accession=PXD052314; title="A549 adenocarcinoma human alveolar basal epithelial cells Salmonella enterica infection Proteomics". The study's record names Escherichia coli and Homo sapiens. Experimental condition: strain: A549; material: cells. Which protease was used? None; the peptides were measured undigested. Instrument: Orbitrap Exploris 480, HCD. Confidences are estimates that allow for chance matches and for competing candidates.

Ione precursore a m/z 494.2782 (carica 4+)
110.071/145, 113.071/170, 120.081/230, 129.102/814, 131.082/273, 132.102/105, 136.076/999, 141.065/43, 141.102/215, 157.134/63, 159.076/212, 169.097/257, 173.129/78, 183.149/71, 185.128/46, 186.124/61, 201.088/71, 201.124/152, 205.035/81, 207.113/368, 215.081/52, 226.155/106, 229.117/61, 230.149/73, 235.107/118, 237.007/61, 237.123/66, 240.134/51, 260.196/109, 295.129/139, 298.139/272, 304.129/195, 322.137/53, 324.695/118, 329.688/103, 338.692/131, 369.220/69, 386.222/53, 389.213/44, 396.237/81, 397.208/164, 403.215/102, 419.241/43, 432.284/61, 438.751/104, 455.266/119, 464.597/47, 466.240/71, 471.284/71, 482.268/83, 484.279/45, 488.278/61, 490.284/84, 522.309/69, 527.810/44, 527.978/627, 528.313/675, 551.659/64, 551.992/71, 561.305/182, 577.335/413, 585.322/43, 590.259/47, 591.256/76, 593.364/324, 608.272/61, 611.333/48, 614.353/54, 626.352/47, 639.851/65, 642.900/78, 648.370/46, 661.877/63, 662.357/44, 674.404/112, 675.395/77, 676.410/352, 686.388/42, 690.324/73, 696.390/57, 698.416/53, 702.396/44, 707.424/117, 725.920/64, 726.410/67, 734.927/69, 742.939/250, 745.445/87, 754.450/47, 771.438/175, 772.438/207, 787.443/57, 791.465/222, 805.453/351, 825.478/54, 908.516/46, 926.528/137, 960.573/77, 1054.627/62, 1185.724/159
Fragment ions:
- y1 +L, 132.102
- y2 +K, 260.196
- y4 +AT, 432.284
- y6 +LE, 674.404
- y7 +A, 745.445
- y9 +SK, 960.573
- y11 +PK, 1185.724
- y11²⁺, 593.364
- y12²⁺ +V, 642.900
- y13²⁺ +E, 707.424
- y14²⁺ +A, 742.939
- y15²⁺ +P, 791.465
- y15³⁺, 527.978
- y16³⁺ +A, 551.659
- y17²⁺ +Y, 908.516
- b2 +GT, 159.076
- b3 +Y, 322.137
- y13-H2O²⁺, 698.416
- b2-H2O, 141.065
- b3-H2O, 304.129
- a2, 131.082
- internal-APA, 240.134
- internal-PAE, 298.139
- internal-PAEV, 397.208
- immonium Y, 136.076
- y15³⁺ M+1, 528.313
- y16³⁺ M+1, 551.992
Ranking:
* GTYAPAEVPKSKALEATKL, probability 99%
Formula: C89H148N22O28; Intensity explained: 40%; Bond coverage: 13 of 18; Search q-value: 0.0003; Source protein: Aldo-keto reductase family 1 member C1 (AKR1C1, Q04828); Location: 22-40; Protein's organism: Homo sapiens